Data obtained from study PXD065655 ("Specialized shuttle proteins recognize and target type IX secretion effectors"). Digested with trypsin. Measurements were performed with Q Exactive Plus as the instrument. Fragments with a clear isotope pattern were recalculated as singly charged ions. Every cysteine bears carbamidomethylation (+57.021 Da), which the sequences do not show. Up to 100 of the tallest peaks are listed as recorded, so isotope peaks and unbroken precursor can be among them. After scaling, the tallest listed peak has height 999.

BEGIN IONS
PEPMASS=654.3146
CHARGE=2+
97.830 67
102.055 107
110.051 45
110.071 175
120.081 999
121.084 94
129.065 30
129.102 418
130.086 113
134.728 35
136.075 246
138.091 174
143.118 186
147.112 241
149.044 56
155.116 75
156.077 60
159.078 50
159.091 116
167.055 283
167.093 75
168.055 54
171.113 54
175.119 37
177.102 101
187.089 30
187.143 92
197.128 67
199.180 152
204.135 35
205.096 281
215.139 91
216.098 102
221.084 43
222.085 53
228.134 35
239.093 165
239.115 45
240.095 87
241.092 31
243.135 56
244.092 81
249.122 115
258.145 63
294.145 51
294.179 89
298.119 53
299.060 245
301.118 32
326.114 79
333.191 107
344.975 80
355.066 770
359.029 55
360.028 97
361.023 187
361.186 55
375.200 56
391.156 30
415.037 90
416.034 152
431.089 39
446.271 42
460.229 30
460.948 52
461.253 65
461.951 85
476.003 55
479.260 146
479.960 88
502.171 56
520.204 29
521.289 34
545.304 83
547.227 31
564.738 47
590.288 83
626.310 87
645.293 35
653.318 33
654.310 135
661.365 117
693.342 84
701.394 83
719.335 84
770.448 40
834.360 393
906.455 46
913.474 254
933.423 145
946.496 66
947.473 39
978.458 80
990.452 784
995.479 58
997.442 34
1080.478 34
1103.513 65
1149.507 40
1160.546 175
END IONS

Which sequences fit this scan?
FGIGVDEEQWK
Estimated confidence: 0.99
Could also be: none

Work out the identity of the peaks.
y1 (147.112), y2 (333.191), y3 (461.253), y4 (590.288), y5 (719.335), y6 (834.360), y7 (933.423), y8 (990.452), y9 (1103.513), y10 (1160.546), b2 (205.096), b4 (375.200), y1-H2O (129.102), y1-NH3 (130.086), b2-H2O (187.089), a2 (177.102), precursor++ (654.310), int GIG (228.134), immonium E (102.055), immonium F (120.081), immonium W (159.091), immonium F iso1 (121.084)

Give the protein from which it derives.
Copper-binding protein MbnP-like domain-containing protein (BKM63_01090, A0A1J7BYX6), residues 123 to 133 (not unique: other genes encoding it, 1).